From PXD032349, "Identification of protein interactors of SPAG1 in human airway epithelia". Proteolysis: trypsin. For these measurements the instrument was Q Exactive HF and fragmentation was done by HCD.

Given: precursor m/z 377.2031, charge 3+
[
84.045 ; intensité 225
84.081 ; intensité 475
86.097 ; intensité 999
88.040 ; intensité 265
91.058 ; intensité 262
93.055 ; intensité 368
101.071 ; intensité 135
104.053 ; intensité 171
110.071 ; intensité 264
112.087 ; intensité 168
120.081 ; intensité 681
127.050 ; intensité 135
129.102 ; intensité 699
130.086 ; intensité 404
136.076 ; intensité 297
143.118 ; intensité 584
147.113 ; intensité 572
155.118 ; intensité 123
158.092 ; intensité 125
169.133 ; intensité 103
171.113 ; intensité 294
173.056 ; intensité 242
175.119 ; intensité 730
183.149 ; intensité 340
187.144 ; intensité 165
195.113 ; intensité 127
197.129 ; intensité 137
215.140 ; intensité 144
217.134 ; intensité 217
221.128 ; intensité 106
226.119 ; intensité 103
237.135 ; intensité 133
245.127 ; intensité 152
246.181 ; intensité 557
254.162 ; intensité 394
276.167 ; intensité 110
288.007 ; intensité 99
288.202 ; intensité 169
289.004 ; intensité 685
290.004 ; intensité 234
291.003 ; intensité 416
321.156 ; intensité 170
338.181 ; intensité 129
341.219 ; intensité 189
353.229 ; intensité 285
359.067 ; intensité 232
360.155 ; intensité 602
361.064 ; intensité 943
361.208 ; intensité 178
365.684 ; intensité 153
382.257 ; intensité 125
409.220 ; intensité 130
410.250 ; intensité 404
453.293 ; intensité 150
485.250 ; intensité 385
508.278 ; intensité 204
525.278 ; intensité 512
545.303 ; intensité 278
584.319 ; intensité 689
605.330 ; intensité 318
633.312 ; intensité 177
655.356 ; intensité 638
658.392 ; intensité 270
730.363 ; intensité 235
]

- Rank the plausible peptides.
  RPVGDPFDVK - 90%

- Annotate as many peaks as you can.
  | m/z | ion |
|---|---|
| 147.113 | y1+ |
| 246.181 | y2+ |
| 361.208 | y3+ |
| 508.278 | y4+ |
| 605.330 | y5+ |
| 254.162 | b2+ |
| 353.229 | b3+ |
| 410.250 | b4+ |
| 525.278 | b5+ |
| 129.102 | y1-H2O+ |
| 130.086 | y1-NH3+ |
| 237.135 | b2-NH3+ |
| 382.257 | a4+ |
| 360.155 | internal DPF |
| 84.081 | imm(K-NH3) |
| 88.040 | imm(D) |
| 112.087 | imm(R-NH3) |
| 120.081 | imm(F) |

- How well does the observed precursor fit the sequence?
  The mass error is -4.7 ppm, as the calculated m/z is 377.2049.

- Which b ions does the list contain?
  b2, b3, b4 and b5.